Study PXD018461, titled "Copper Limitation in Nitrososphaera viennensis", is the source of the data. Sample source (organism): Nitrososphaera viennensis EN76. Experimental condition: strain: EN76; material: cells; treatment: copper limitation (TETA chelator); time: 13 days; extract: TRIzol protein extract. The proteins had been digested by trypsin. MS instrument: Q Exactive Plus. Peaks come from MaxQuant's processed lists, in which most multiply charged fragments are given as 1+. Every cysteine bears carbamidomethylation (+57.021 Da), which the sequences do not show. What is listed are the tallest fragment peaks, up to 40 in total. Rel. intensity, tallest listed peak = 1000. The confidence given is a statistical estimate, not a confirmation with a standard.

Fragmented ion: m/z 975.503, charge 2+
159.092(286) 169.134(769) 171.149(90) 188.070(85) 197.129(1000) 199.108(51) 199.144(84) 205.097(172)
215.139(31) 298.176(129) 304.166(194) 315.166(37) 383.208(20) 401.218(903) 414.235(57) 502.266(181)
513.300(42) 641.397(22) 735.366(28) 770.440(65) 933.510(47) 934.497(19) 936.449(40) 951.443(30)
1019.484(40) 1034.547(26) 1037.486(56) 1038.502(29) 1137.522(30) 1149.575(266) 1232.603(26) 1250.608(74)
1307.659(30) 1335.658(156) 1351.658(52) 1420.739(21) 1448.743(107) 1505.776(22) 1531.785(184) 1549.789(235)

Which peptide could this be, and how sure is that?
{"VVTGGVKEYTDWLTPVW": "99%"}

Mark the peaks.
159.092 immonium W, 169.134 internal PV-CO, 171.149 a2, 197.129 internal PV, 199.108 internal TP, 199.144 b2, 205.097 y1, 215.139 internal LT, 298.176 internal TPV, 304.166 y2, 315.166 internal VTGG, 383.208 y3-H2O, 401.218 y3, 414.235 b5, 502.266 y4, 513.300 b6, 641.397 b7, 770.440 b8, 933.510 b9, 1034.547 b10, 1149.575 b11, 1307.659 a12, 1335.658 b12, 1420.739 a13, 1448.743 b13, 1531.785 b14-H2O, 1549.789 b14

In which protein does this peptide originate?
Branched-chain-amino-acid aminotransferase (ilvE1, A0A060HE93), residues 289 to 305.